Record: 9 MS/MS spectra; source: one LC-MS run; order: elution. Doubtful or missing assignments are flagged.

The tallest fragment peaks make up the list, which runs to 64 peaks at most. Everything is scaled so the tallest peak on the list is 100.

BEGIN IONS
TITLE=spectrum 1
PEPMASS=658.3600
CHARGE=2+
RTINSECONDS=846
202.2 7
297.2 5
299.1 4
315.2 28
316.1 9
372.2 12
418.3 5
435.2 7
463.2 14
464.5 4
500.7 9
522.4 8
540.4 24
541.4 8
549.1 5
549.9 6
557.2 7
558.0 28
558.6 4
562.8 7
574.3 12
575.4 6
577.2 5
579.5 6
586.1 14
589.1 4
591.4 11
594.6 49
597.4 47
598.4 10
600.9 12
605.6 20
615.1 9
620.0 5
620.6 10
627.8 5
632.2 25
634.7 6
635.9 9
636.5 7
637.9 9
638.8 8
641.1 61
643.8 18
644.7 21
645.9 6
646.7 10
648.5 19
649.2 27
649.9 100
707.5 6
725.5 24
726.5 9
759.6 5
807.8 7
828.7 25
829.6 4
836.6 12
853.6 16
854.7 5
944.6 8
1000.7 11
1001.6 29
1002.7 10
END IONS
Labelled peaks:
| m/z | ion |
|---|---|
| 315.2 | y3 +PAK |
| 540.4 | y5 +PK |
| 725.5 | y6 +K(+57.02) |
| 853.6 | y7 +Q |
| 1000.7 | y8 +F |
| 558.0 | y9^2 +N |
| 615.1 | y10^2 +N |
| 202.2 | b2 +SN |
| 463.2 | b4 +NF |
| 591.4 | b5 +Q |
| 1001.6 | b8 +K(+57.02)PK |
| 297.2 | y3-H2O |
| 522.4 | y5-H2O |
| 707.5 | y6-H2O |
| 299.1 | b3-NH3 |
| 574.3 | b5-NH3 |
| 435.2 | a4 |
| 541.4 | y5 isotope |
| 726.5 | y6 isotope |
| 854.7 | y7 isotope |
| 1002.7 | b8 isotope |
Rank 1: SNNFQK(+57.02)PKPAK
Certainty: 65%
Lower-ranked matches: SNNFQKPK(+57.02)PAK [10%]
The site of the modification is ambiguous.

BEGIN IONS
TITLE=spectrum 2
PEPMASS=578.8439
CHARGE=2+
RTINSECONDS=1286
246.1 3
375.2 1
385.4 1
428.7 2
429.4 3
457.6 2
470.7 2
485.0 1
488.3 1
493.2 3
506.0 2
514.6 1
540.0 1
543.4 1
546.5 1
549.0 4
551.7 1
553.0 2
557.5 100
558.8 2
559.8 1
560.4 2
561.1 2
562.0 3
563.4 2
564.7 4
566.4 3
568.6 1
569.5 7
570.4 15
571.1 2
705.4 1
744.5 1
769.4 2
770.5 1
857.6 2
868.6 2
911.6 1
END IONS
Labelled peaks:
| m/z | ion |
|---|---|
| 246.1 | y2 +AR |
| 857.6 | y7 |
| 429.4 | y7^2 |
| 493.2 | y8^2 +Q |
Rank 1: K(+43.01)QIQKLEAR
Certainty: 65%

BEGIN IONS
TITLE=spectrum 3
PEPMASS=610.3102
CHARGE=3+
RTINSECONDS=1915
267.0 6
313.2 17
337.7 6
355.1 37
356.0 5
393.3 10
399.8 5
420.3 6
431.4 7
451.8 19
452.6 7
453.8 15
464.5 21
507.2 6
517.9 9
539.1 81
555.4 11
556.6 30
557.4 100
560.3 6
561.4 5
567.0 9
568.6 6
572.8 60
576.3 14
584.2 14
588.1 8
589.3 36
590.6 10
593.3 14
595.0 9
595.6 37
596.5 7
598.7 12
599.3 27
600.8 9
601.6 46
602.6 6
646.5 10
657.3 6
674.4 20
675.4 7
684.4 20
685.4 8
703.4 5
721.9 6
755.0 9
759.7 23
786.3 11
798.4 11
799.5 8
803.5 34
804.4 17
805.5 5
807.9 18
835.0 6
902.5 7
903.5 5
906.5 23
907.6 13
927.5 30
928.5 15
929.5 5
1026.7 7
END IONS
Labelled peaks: nothing assigned
Rank 1: unknown

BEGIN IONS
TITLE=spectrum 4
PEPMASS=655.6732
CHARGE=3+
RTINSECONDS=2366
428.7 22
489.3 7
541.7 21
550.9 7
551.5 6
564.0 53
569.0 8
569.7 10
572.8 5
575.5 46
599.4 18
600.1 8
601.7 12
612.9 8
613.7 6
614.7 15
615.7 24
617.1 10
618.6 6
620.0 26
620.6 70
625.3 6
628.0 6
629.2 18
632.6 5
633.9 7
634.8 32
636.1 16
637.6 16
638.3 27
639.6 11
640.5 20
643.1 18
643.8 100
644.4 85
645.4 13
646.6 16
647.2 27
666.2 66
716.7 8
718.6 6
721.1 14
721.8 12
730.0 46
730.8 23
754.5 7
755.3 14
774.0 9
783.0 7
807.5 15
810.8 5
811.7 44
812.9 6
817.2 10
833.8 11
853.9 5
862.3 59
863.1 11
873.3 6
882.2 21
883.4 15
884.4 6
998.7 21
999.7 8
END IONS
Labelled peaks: nothing assigned
Rank 1: no reliable match

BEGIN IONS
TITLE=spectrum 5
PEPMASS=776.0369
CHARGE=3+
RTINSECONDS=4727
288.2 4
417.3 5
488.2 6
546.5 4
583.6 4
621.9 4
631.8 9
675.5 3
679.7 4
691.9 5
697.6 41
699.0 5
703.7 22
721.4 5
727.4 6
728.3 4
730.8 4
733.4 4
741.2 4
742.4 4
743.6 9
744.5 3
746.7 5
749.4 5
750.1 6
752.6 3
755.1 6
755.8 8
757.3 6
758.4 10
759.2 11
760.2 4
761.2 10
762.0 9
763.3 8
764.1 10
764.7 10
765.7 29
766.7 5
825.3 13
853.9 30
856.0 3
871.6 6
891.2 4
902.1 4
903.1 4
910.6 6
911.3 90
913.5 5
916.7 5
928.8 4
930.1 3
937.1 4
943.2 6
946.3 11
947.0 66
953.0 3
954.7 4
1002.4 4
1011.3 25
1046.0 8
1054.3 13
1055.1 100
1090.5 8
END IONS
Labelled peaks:
| m/z | ion |
|---|---|
| 621.9 | y10^2 |
| 743.6 | y12^2 +QD |
| 825.3 | y13^2 +Y |
| 853.9 | y14^2 +G |
| 911.3 | y15^2 +N(+0.98) |
| 1054.3 | y18^2 +SEA |
| 703.7 | y18^3 |
| 691.9 | b13^2 |
| 697.6 | y18-H2O^3 |
| 488.2 | b5-H2O |
| 946.3 | y16^2 or b17-H2O^2 |
| 1011.3 | y17^2 or b18-H2O^2 |
| 1046.0 | y18-NH3^2 or y18-H2O^2 |
Rank 1: FASEAN(+0.98)GYQDNIARLEEEIR
Certainty: 45%
Lower-ranked matches: FASEANGYQ(+0.98)DNIARLEEEIR [25%]; FASEANGYQDN(+0.98)IARLEEEIR [15%]
The site of the modification is ambiguous.
Protein's organism: Mus musculus

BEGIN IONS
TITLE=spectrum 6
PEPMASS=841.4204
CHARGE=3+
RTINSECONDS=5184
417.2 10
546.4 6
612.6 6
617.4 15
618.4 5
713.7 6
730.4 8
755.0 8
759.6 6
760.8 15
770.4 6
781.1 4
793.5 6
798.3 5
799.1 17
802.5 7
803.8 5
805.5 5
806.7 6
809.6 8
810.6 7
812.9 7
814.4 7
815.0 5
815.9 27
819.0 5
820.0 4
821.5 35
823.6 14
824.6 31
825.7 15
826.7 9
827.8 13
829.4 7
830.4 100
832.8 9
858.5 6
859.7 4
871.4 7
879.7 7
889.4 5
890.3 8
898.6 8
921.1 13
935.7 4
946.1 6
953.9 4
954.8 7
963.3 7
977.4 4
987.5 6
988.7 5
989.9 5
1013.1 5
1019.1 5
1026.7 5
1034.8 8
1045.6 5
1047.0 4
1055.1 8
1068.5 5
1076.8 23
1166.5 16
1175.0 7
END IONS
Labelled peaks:
| m/z | ion |
|---|---|
| 417.2 | y4 |
| 546.4 | y5 +E |
| 617.4 | y6 +A |
| 730.4 | y7 +I |
| 858.5 | y8 +Q |
| 987.5 | y9 +E |
| 898.6 | y16^2 |
| 1019.1 | y18^2 +LQ |
| 760.8 | y20^3 +KN |
| 832.8 | b14^2 |
| 618.4 | y6 isotope |
| 859.7 | y8 isotope |
Rank 1: ENKNLQQEISDLTEQIAEGGKR, carrying a sodium ion in place of a proton (+21.982 Da) at an undetermined site
Certainty: 40%

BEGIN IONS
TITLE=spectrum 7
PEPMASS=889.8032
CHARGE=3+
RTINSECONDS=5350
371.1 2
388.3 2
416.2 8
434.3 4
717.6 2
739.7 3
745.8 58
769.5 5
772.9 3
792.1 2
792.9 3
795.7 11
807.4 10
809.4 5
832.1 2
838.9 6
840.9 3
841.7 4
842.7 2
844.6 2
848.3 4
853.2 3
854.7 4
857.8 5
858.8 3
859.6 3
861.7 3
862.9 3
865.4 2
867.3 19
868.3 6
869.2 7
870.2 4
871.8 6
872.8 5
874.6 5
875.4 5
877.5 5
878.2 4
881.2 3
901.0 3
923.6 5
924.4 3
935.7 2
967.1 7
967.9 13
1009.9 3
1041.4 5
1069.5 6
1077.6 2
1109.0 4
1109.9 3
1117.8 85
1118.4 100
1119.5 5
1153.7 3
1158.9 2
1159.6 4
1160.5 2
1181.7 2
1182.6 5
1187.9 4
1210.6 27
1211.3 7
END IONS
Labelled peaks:
| m/z | ion |
|---|---|
| 867.3 | y17^2 |
| 923.6 | y18^2 +L |
| 967.1 | y19^2 +S |
| 1117.8 | y22^2 +PGF |
| 745.8 | y22^3 |
| 1181.7 | y24^2 +GA |
| 807.4 | y25^3 +G |
| 416.2 | b5-H2O |
| 1210.6 | b25^2 or y25^2 |
Rank 1: TFGGAPGFSLGSPLSSPVFPR(+28.03)AGFGTK
Certainty: 30%

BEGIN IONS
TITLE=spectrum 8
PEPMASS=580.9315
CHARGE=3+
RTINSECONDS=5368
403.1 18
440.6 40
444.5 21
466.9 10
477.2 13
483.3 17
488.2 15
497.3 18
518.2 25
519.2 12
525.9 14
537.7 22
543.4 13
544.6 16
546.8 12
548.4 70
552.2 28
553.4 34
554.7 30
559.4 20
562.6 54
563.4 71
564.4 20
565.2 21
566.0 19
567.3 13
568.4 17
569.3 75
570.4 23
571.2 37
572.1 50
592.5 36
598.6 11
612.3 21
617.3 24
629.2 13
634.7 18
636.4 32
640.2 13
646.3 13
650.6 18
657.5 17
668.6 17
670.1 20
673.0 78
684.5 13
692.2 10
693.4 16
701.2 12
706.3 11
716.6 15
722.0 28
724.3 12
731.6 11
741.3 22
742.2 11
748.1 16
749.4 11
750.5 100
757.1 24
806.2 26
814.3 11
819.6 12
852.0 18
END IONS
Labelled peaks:
| m/z | ion |
|---|---|
| 403.1 | y3 +VER |
| 518.2 | y4 +D |
| 617.3 | y5 +V |
| 553.4 | y9^2 |
| 693.4 | y11^2 +E(+37.95)I |
| 750.5 | y12^2 +N |
| 814.3 | y13^2 +Q |
| 636.4 | b5 |
| 440.6 | b7^2 +ED |
| 497.3 | b8^2 +L |
| 562.6 | b9^2 +M |
| 612.3 | b10^2 +V |
| 670.1 | b11^2 +D |
| 519.2 | y4 isotope |
Rank 1: LQNEIEDLMVDVER and a calcium ion in place of two protons (+37.947 Da), position not fixed by the fragments
Certainty: 90%

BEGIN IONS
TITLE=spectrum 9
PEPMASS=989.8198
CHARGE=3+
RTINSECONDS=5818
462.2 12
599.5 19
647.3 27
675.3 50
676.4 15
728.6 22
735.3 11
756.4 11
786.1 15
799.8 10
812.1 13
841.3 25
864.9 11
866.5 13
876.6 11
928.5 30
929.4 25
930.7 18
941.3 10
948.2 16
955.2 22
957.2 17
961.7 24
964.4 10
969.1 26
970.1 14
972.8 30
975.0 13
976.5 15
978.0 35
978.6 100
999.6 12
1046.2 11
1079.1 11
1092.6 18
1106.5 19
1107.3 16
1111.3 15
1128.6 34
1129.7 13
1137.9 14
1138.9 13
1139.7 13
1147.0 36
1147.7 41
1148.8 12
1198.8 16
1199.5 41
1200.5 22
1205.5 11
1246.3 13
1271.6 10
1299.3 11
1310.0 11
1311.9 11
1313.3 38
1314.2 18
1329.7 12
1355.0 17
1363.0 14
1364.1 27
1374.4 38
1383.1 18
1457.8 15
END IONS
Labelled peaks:
| m/z | ion |
|---|---|
| 462.2 | y4 |
| 599.5 | y5 +H |
| 841.3 | y7 +LE |
| 928.5 | y8 +S |
| 999.6 | y9 +A |
| 1128.6 | y10 +E |
| 1457.8 | y13 +EEA |
| 786.1 | y14^2 +L |
| 864.9 | y16^2 +SA |
| 1106.5 | y20^2 |
| 1299.3 | y23^2 +AEK(+57.02) |
| 1364.1 | y24^2 +E |
| 756.4 | b6 |
| 1383.1 | b24^2 |
| 728.6 | y6 or a6 |
| 1199.5 | y21^2 or y11 |
| 1129.7 | y10 isotope |
Rank 1: QLEAEK(+57.02)LELQSALEEAEASLEHEEGK
Certainty: 45%
Lower-ranked matches: QLEAE(+57.02)KLELQSALEEAEASLEHEEGK [10%]; (+57.02)-QLEAEKLELQSALEEAEASLEHEEGK [10%]
The site of the modification is ambiguous.

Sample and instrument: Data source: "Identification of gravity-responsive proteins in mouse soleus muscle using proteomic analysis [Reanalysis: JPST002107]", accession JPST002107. The biological source of the sample is Mus musculus. Conditions of this sample: strain: C57BL/6J; material: soleus muscle; treatment: hindlimb unloading. Protease: trypsin. Analysis was carried out on LTQ Orbitrap Elite. Low-resolution MS/MS; allow 0.5 m/z on fragment masses.